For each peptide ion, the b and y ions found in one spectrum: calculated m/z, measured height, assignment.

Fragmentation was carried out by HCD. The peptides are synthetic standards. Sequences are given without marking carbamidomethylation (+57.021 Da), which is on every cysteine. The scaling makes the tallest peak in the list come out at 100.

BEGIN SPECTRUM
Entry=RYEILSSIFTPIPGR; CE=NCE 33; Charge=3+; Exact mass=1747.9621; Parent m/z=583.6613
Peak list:
175.119  38 (y1)
270.169  9 (y5^2)
320.692  6 (y6^2)
329.193  42 (y3)
338.195  7 (b5^2)
442.277  6 (y4)
449.214  5 (b3)
539.330  100 (y5)
562.298  23 (b4)
640.378  31 (y6)
675.382  15 (b5)
762.414  7 (b6)
787.446  42 (y7)
849.446  44 (b7)
962.531  42 (b8)
1109.599  9 (b9)
END SPECTRUM

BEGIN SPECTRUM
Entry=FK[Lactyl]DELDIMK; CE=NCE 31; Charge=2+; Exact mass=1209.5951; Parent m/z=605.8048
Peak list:
147.113  84 (y1)
278.153  65 (y2)
348.192  40 (b2)
353.176  1 (b5^2)
391.237  34 (y3)
463.219  20 (b3)
467.232  30 (b7^2)
506.264  29 (y4)
532.271  27 (y8^2)
592.261  10 (b4)
619.348  14 (y5)
705.345  7 (b5)
748.391  32 (y6)
820.372  10 (b6)
863.418  100 (y7)
1063.534  31 (y8)
END SPECTRUM

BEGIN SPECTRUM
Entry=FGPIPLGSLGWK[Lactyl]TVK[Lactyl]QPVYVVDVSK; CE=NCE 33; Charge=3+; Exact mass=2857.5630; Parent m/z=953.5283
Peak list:
147.113  5 (y1)
205.097  2 (b2)
234.145  17 (y2)
274.158  1 (y5^2)
302.150  22 (b3)
333.213  11 (y3)
415.234  16 (b4)
448.240  21 (y4)
503.284  7 (y9^2)
512.287  3 (b5)
547.309  23 (y5)
625.371  6 (b6)
646.377  20 (y6)
667.372  1 (y11^2)
682.392  2 (b7)
769.424  5 (b8)
809.440  36 (y7)
882.508  8 (b9)
908.509  9 (y8)
939.530  6 (b10)
1005.562  100 (y9)
1025.572  4 (b18^2)
1117.607  15 (y19^2)
1125.609  13 (b11)
1133.620  15 (y10)
1174.149  2 (y20^2)
1222.675  1 (y21^2)
1325.725  7 (b12)
1333.736  23 (y11)
1426.773  5 (b13)
1432.805  5 (y12)
1525.841  6 (b14)
1533.852  6 (y13)
END SPECTRUM

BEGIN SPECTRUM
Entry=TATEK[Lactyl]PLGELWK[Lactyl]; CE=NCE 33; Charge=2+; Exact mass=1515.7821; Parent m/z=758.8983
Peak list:
173.092  11 (b2)
219.134  100 (y1)
274.140  9 (b3)
403.182  5 (b4)
405.213  78 (y2)
518.297  9 (y3)
603.298  11 (b5)
813.435  3 (b7)
870.457  3 (b8)
914.498  24 (y7)
999.499  12 (b9)
1112.583  7 (b10)
END SPECTRUM

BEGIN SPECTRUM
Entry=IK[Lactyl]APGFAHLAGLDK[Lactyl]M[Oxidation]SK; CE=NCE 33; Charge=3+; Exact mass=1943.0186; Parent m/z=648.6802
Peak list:
147.113  15 (y1)
234.145  18 (y2)
314.207  100 (b2)
381.180  16 (y3)
385.245  40 (b3)
447.745  22 (b8^2)
504.287  4 (b9^2)
581.296  30 (y4)
594.308  14 (y10^2)
686.387  5 (b6)
696.323  11 (y5)
703.361  3 (y12^2)
731.872  10 (y13^2)
757.424  16 (b7)
780.398  80 (y14^2)
809.407  3 (y6)
815.917  57 (y15^2)
866.429  37 (y7)
894.483  5 (b8)
915.975  11 (y16^2)
937.466  58 (y8)
1050.550  36 (y9)
1187.609  20 (y10)
1258.646  6 (y11)
1462.736  5 (y13)
1559.789  4 (y14)
END SPECTRUM

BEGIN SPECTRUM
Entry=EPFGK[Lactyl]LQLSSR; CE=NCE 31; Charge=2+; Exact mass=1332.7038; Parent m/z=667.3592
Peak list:
175.119  56 (y1)
227.103  18 (b2)
262.151  19 (y2)
349.183  67 (y3)
452.267  7 (y7^2)
462.267  50 (y4)
493.271  2 (b8^2)
536.787  1 (b9^2)
590.326  92 (y5)
602.838  1 (y10^2)
631.309  4 (b5)
703.410  100 (y6)
903.526  20 (y7)
960.547  22 (y8)
1107.616  24 (y9)
1204.668  3 (y10)
END SPECTRUM

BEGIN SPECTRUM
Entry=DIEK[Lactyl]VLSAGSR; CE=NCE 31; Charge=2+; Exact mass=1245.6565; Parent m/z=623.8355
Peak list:
175.119  47 (y1)
229.118  38 (b2)
239.124  4 (y5^2)
262.151  4 (y2)
319.172  15 (y3)
329.176  1 (b5^2)
358.161  18 (b3)
390.210  21 (y4)
429.234  14 (b7^2)
477.242  69 (y5)
558.277  24 (b4)
566.322  2 (y10^2)
590.326  100 (y6)
657.345  14 (b5)
689.394  72 (y7)
770.429  1 (b6)
889.510  30 (y8)
1018.553  31 (y9)
1072.552  1 (b10)
END SPECTRUM

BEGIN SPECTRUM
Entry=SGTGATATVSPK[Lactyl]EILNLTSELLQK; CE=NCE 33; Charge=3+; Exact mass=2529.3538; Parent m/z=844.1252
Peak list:
145.061  2 (b2)
147.113  24 (y1)
246.108  4 (b3)
275.171  34 (y2)
374.167  18 (b5)
388.255  39 (y3)
475.215  5 (b6)
501.340  25 (y4)
546.252  11 (b7)
565.788  5 (b12^2)
630.309  10 (b13^2)
630.382  11 (y5)
647.299  7 (b8)
717.414  44 (y6)
746.368  12 (b9)
818.462  100 (y7)
833.400  21 (b10)
849.488  21 (y14^2)
893.004  6 (y15^2)
931.546  39 (y8)
1028.580  20 (y18^2)
1045.589  88 (y9)
1130.569  8 (b12)
1158.673  48 (y10)
1259.611  32 (b13)
1271.757  15 (y11)
1372.695  11 (b14)
1400.800  14 (y12)
1697.968  5 (y14)
END SPECTRUM

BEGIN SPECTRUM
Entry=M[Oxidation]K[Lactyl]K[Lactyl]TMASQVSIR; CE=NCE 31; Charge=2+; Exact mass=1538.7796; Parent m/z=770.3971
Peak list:
175.119  100 (y1)
288.203  4 (y2)
348.159  21 (b2)
375.235  34 (y3)
474.303  6 (y4)
548.275  23 (b3)
583.283  1 (b9^2)
596.821  1 (y10^2)
602.362  5 (y5)
649.323  10 (b4)
689.394  17 (y6)
760.431  22 (y7)
780.363  1 (b5)
851.400  1 (b6)
891.472  24 (y8)
992.519  44 (y9)
1192.635  25 (y10)
1365.675  1 (b11)
1392.751  2 (y11)
END SPECTRUM

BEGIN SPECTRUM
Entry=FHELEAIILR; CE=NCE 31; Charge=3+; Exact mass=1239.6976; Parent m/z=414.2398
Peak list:
175.119  40 (y1)
201.147  7 (y3^2)
207.592  1 (b3^2)
257.689  2 (y4^2)
264.134  2 (b4^2)
285.135  19 (b2)
288.203  45 (y2)
293.208  1 (y5^2)
328.656  4 (b5^2)
364.174  1 (b6^2)
401.287  100 (y3)
514.371  23 (y4)
527.261  14 (b4)
585.408  15 (y5)
656.304  16 (b5)
727.341  33 (b6)
840.425  5 (b7)
END SPECTRUM

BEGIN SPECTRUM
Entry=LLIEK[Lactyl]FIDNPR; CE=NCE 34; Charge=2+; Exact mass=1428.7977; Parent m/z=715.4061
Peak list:
175.119  27 (y1)
227.175  82 (b2)
272.172  37 (y2)
340.259  9 (b3)
386.215  44 (y3)
481.259  6 (y7^2)
501.242  29 (y4)
614.326  29 (y5)
761.394  100 (y6)
961.510  60 (y7)
1090.553  80 (y8)
1203.637  51 (y9)
END SPECTRUM

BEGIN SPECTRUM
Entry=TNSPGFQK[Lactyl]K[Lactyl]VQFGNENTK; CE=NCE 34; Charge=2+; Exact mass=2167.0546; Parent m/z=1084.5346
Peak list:
147.113  30 (y1)
216.098  68 (b2)
248.160  31 (y2)
303.130  31 (b3)
362.203  47 (y3)
457.204  13 (b5)
491.246  35 (y4)
604.273  11 (b6)
605.289  28 (y5)
662.310  98 (y6)
809.379  100 (y7)
932.447  10 (b8)
937.437  63 (y8)
1036.506  77 (y9)
1236.622  46 (y10)
1359.690  12 (b11)
1436.738  17 (y11)
END SPECTRUM

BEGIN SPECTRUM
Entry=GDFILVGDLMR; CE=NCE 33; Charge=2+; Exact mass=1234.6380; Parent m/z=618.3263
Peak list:
173.056  8 (b2)
175.119  54 (y1)
306.159  8 (y2)
320.124  100 (b3)
345.684  4 (y6^2)
419.243  57 (y3)
433.208  30 (b4)
534.270  10 (y4)
546.292  8 (b5)
591.292  94 (y5)
690.360  100 (y6)
803.444  99 (y7)
916.528  11 (y8)
END SPECTRUM